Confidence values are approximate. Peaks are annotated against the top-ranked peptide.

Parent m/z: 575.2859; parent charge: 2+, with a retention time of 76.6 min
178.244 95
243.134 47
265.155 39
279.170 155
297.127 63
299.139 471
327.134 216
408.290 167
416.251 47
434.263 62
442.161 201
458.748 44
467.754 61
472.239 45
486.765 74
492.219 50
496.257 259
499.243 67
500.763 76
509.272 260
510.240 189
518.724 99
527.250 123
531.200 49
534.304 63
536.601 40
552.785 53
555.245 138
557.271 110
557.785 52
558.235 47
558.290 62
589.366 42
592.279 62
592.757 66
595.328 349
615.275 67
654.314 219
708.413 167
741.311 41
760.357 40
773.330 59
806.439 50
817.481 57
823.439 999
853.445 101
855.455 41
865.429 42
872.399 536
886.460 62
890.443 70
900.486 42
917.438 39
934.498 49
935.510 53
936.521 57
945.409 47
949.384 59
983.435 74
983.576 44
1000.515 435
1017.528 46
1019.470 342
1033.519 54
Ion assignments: y2 = 297.127; y4 = 496.257; y5 = 595.328; y6 = 708.413; y7 = 823.439; b2 = 327.134; b3 = 442.161; b4 = 555.245; b5 = 654.314; b7 = 853.445; b8 = 1000.515; b8++ = 500.763; a2 = 299.139; a4 = 527.250
Best hit: YYDLVKAFM, firm, 99%
Modified residues: none
Calculated mass: 1148.5576 Da
Mass error: -0.3 ppm
Bond coverage: 6 of 8
Source protein: Son of sevenless homolog 1 (SOS1, Q07889)
Protein positions: 201-209
Precursor neutral mass: 1148.557 Da

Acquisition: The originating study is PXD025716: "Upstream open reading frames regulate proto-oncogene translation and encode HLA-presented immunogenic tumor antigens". Organism of origin: Homo sapiens. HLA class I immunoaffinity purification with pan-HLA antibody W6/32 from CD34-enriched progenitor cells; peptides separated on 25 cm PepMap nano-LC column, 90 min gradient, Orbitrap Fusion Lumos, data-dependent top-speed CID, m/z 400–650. The sample: material: CD34-enriched hematopoietic progenitor cells from mobilized blood; clinical group: benign (no hematological malignancy); extract: HLA class I peptides (W6/32 immunoaffinity); method: nano-LC-MS/MS, Orbitrap Fusion Lumos, CID, positive. No protease digestion was performed before the peptides were measured. These are CID spectra.